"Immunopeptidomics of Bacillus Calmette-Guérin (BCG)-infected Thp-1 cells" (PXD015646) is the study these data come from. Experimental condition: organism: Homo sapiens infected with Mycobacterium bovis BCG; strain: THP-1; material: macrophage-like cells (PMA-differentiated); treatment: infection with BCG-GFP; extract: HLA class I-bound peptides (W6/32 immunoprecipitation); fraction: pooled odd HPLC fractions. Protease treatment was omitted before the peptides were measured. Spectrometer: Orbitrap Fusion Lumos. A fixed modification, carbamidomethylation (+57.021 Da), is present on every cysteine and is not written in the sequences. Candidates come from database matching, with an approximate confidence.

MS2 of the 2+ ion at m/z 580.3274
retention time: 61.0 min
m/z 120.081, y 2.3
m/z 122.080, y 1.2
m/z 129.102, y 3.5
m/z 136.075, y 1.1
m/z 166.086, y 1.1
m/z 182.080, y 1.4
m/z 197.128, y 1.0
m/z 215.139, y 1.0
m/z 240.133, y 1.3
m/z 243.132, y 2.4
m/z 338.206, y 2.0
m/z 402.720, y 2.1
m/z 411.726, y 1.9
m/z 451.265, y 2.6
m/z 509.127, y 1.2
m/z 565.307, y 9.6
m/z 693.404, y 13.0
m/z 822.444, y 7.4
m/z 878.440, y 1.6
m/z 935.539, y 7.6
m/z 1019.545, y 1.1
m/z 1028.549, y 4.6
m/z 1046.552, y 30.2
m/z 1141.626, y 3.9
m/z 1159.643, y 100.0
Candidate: (-17.03)-QLLEKNYRI 99%
Elemental formula: C53H86N14O15; Bond coverage: 5 of 8; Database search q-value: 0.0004; Measured neutral mass: 1158.640 Da
What each peak is: immonium Y 136.075; a2 197.128; b3 338.206; y6-H2O^2 402.720; y6^2 411.726; y3 451.265; y4 565.307; y5 693.404; y6 822.444; b8 1028.549; precursor 1159.643